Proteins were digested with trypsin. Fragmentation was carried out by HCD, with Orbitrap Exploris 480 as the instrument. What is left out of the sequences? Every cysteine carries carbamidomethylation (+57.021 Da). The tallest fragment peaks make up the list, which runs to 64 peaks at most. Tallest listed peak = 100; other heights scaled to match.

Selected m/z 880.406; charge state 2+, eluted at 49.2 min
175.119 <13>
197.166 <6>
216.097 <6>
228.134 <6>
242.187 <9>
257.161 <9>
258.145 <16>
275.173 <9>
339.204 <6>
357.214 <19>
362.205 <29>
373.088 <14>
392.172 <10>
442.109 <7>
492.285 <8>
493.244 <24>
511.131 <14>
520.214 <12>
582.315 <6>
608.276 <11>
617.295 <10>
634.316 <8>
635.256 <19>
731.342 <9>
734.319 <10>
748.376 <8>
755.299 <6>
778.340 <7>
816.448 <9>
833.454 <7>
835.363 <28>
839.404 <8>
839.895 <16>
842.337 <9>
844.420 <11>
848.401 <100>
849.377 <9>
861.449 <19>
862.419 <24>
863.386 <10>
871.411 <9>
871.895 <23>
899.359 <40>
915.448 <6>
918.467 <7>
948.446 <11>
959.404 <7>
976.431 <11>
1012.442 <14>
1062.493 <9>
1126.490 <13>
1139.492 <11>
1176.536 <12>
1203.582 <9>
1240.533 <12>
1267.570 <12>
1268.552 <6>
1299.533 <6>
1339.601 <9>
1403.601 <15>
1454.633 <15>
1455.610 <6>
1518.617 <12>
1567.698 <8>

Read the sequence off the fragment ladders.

Charge 2+ and m/z 880.406 put the neutral mass of the precursor at 1758.797 Da.

y ions in order from the C-terminus, measured from water plus a proton (19.018):
y2 275.173: +256.155 = possibly K + Q (order not shown)
y3 362.205: +87.032 = S
y4 493.244: +131.039 = M
y5 608.276: +115.032 = D
y6 755.299: +147.023 = M(+15.99)
y7 842.337: +87.038 = S
y8 899.359: +57.022 = G
y9 1012.442: +113.083 = L/I
y10 1126.490: +114.048 = N
y11 1240.533: +114.043 = N
y12 1403.601: +163.068 = Y
y13 1518.617: +115.016 = D
Gap between the last y ion and the whole peptide (MH+): 241.19 = possibly K + L/I (order not shown)

The b ladder begins at 1.007 (a proton) and is read from the N-terminus:
b2 242.187: +241.180 = possibly K + L/I (order not shown)
b3 357.214: +115.027 = D
b5 634.316: +277.102 = possibly N + Y (order not shown)
b6 748.376: +114.060 = N
b7 861.449: +113.073 = L/I
b8 918.467: +57.018 = G
b? 1267.570: +349.103 = a gap (residues unknown)

Result: <gap 241.180>DYNNLGSM(+15.99)DMS<gap 256.155>, incomplete where a mass is shown. L stands for leucine or isoleucine, which have the same mass.

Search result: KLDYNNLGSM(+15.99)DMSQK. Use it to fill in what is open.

Gap 241.180 -> KL (241.179)
Gap 256.155 -> QK (256.154)
The whole peptide comes to 1758.792 Da, against 1758.797 measured.

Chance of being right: 99%
Interpreted peaks: 216.097 [internal SQ], 228.134 [internal NL], 242.187 [b2], 257.161 [y2-H2O], 258.145 [y2-NH3], 275.173 [y2], 339.204 [b3-H2O], 357.214 [b3], 362.205 [y3], 493.244 [y4], 608.276 [y5], 617.295 [b5-NH3], 634.316 [b5], 731.342 [b6-NH3], 734.319 [b13-H2O++], 748.376 [b6], 755.299 [y6], 778.340 [y7-CH4SO], 833.454 [a7], 835.363 [y8-CH4SO], 842.337 [y7], 844.420 [b7-NH3], 848.401 [precursor-CH4SO++], 861.449 [b7], 871.411 [precursor-H2O++], 871.895 [precursor-NH3++], 899.359 [y8], 918.467 [b8], 948.446 [y9-CH4SO], 1012.442 [y9], 1062.493 [y10-CH4SO], 1126.490 [y10], 1176.536 [y11-CH4SO], 1240.533 [y11], 1267.570 [b11], 1339.601 [y12-CH4SO], 1403.601 [y12], 1454.633 [y13-CH4SO], 1518.617 [y13]